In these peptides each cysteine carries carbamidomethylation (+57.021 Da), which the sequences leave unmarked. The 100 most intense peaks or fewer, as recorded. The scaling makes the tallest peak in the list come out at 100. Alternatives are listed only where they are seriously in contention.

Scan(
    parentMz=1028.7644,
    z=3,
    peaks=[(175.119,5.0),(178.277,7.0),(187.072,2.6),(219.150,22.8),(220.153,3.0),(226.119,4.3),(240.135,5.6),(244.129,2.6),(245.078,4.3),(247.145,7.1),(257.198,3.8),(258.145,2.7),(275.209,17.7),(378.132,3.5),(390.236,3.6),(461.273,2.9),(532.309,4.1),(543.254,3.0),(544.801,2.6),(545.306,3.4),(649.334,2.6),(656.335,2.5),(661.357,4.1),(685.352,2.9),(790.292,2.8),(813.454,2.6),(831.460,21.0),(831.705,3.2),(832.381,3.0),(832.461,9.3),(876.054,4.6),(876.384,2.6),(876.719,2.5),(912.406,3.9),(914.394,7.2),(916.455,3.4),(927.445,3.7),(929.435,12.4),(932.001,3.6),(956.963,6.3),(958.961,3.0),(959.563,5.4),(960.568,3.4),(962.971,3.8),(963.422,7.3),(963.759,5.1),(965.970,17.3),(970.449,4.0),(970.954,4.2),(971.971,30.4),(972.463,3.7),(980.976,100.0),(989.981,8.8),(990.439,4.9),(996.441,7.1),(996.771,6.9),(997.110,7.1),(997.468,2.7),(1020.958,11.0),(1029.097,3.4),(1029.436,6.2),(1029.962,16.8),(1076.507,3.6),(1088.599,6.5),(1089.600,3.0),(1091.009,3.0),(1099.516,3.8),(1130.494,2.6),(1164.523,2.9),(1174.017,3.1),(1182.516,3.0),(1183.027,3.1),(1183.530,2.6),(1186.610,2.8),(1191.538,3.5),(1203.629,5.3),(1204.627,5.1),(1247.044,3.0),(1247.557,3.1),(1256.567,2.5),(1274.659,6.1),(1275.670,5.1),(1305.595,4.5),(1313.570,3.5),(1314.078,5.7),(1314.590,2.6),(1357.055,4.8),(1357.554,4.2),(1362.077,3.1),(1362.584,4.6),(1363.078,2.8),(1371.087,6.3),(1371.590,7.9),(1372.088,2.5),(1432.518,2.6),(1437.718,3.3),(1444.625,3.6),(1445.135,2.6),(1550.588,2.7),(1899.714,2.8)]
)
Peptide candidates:
#1 VFDDES[Phospho]DEKEDEEYADEKGLEAADKK, probability 99%
Calculated mass: 3083.2656 Da
Bond coverage: 14 of 25
Measured neutral mass: 3083.271 Da
Interpreted peaks: 275.209: y2, 390.236: y3, 461.273: y4, 532.309: y5, 661.357: y6, 831.460: y8, 959.563: y9, 1088.599: y10, 544.801: y10++, 1203.629: y11, 1274.659: y12, 1437.718: y13, 970.449: y17++, 1362.077: y23++, 247.145: b2, 257.198: y2-H2O, 258.145: y5-NH3++, 813.454: y8-H2O, 1186.610: y11-NH3, 790.292: b7-H3PO4, 219.150: a2, 378.132: FDD internal, 220.153: a2 13C, 545.306: y10++ 13C, 832.461: y8 13C, 960.568: y9 13C, 970.954: y17++ 13C, 1089.600: y10 13C, 1204.627: y11 13C, 1275.670: y12 13C, 1362.584: y23++ 13C, 1363.078: y23++ 13C2

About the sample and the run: The study covers Saccharomyces cerevisiae and Homo sapiens. Sample details: extract: phosphopeptides (Fe(III)-IMAC enrichment). The measurements were made on Orbitrap Fusion Lumos.